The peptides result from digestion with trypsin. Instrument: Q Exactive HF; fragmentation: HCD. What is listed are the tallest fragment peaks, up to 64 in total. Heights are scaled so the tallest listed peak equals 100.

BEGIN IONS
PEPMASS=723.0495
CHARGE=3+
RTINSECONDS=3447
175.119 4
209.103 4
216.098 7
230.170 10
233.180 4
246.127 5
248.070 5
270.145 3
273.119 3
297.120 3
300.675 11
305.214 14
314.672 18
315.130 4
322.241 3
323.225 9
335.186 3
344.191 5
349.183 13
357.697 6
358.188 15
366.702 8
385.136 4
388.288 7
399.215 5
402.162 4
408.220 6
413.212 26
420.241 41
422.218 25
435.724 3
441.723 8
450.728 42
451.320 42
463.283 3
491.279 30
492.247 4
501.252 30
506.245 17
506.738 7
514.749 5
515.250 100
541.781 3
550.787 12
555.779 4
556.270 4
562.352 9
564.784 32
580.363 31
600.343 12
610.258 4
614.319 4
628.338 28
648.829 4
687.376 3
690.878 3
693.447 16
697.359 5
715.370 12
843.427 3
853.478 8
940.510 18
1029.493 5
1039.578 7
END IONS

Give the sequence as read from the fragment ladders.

From precursor m/z 723.0495 and charge 3+, the neutral mass comes to 2166.127 Da.

y ladder, starting at 19.018 for water plus a proton, read from the C-terminus:
y1 451.320: +432.302 = K(+304.21)
y2 580.363: +129.043 = E
y3 693.447: +113.084 = L/I
y4 853.478: +160.031 = C(+57.02)
y5 940.510: +87.032 = S
y6 1039.578: +99.068 = V
What is left from the last y ion to MH+: 1127.56 = unidentified residues

b-ion ladder, read starting at the N-terminus, from a single proton (1.007):
b1 420.241: +419.234 = D with the terminal +304.21
b2 491.279: +71.038 = A
b3 628.338: +137.059 = H
b4 715.370: +87.032 = S
b5 843.427: +128.057 = Q
b(n) 1029.493: +186.066 = tentatively W, or A + D, or E + G, order unknown

Given the precursor mass, the b ion at 1029.493 and the y ion at 1039.578 break bonds that are 99.07 apart: V

Putting the steps together: (tmtpro)-DAHSQ(186.066 Da)VVSC(cam)LEK(tmtpro). This is not a full sequence. L is written for L/I.

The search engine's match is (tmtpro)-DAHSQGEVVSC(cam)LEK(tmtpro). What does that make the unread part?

GE weighs 186.064, for the gap of 186.066.
Calculated mass 2166.124 Da; observed 2166.127 Da.

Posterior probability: 99%
Identified fragments: 209.103 is internal AH, 216.098 is internal SQ, 248.070 is internal SC(cam), 273.119 is internal SQG, 297.120 is internal QGE-H2O, 305.214 is intact tag, 314.672 is b3++, 315.130 is internal QGE, 349.183 is b4-H2O++, 358.188 is b4++, 402.162 is internal SQGE, 413.212 is b5-H2O++, 420.241 is b1, 422.218 is b5++, 441.723 is b6-H2O++, 450.728 is b6++, 451.320 is y1, 463.283 is a2, 491.279 is b2, 506.245 is b7-H2O++, 506.738 is b7-NH3++, 515.250 is b7++, 555.779 is b8-H2O++, 556.270 is b8-NH3++, 562.352 is y2-H2O, 564.784 is b8++, 580.363 is y2, 600.343 is a3, 614.319 is b9++, 628.338 is b3, 648.829 is b10-H2O++, 687.376 is a4, 693.447 is y3, 697.359 is b4-H2O, 715.370 is b4, 843.427 is b5, 853.478 is y4, 940.510 is y5, 1029.493 is b7, 1039.578 is y6